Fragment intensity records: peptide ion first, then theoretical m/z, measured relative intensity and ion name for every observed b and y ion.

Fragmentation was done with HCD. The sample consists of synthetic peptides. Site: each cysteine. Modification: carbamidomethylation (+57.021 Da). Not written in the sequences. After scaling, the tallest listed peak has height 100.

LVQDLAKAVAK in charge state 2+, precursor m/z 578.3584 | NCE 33
147.113 100 y1
213.160 64 b2
218.150 25 y2
317.218 7 y3
388.255 14 y4
472.282 32 y9^2
516.350 14 y5
521.816 25 y10^2
569.329 7 b5
587.388 25 y6
700.472 21 y7
815.499 46 y8
943.557 57 y9
1042.625 7 y10

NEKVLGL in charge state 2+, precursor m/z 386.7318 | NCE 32
132.102 100 y1
189.123 94 y2
244.093 14 b2
302.207 11 y3
372.188 10 b3
401.276 3 y4
471.256 25 b4
529.371 27 y5
584.340 6 b5
641.362 6 b6
658.413 5 y6

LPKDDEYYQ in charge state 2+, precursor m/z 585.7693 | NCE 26
147.076 100 y1
211.144 4 b2
310.140 49 y2
339.239 2 b3
431.203 5 b7^2
473.203 4 y3
512.735 10 b8^2
529.227 27 y8^2
569.293 4 b5
698.336 9 b6
861.399 55 b7
960.395 6 y7
1024.462 72 b8
1057.447 13 y8

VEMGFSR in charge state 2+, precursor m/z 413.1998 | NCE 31
175.119 10 y1
229.118 25 b2
262.151 6 y2
409.219 5 y3
466.241 40 y4
597.281 100 y5
726.324 43 y6

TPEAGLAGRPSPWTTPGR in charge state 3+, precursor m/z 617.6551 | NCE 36
175.119 15 y1
199.108 45 b2
328.150 16 b3
329.193 11 y3
399.187 3 b4
427.230 2 b9^2
430.241 5 y4
456.209 2 b5
531.289 8 y5
569.293 3 b6
606.318 14 y11^2
641.836 30 y12^2
698.378 14 y13^2
717.368 5 y6
726.889 72 y14^2
762.408 100 y15^2
814.421 8 y7
826.929 80 y16^2
875.455 10 y17^2
901.453 2 y8
998.505 25 y9

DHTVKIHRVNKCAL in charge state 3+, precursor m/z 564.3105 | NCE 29
253.093 71 b2
555.814 43 y9^2
619.861 14 y10^2
669.395 29 y11^2
719.919 100 y12^2

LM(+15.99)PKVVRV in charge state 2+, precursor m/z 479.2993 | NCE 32
118.086 2 y1
261.127 12 b2
300.713 2 y5^2
349.240 28 y6^2
422.757 10 y7^2
472.324 13 y4
600.419 8 y5
697.472 100 y6

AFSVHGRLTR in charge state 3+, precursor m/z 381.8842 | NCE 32
175.119 16 y1
219.113 5 b2
276.167 2 y2
301.690 7 y5^2
370.220 21 y6^2
389.251 2 y3
419.754 14 y7^2
463.270 100 y8^2
536.804 21 y9^2
602.373 3 y5
739.432 2 y6

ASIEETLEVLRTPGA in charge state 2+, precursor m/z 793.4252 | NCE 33
147.076 4 y2
159.076 6 b2
244.129 73 y3
272.160 9 b3
345.177 27 y4
401.203 17 b4
501.278 73 y5
530.246 7 b5
614.362 69 y6
631.293 8 b6
713.430 62 y7
744.377 3 b7
842.473 100 y8
873.420 7 b8
955.557 52 y9
972.488 4 b9
1056.605 59 y10
1185.647 40 y11
1241.674 19 b11
1314.690 40 y12
1342.721 14 b12

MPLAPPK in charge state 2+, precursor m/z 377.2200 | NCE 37
147.113 9 y1
229.101 1 b2
244.166 46 y2
311.700 4 y6^2
341.218 100 y3
342.185 3 b3
412.255 17 y4
413.222 2 b4
525.340 4 y5
622.392 3 y6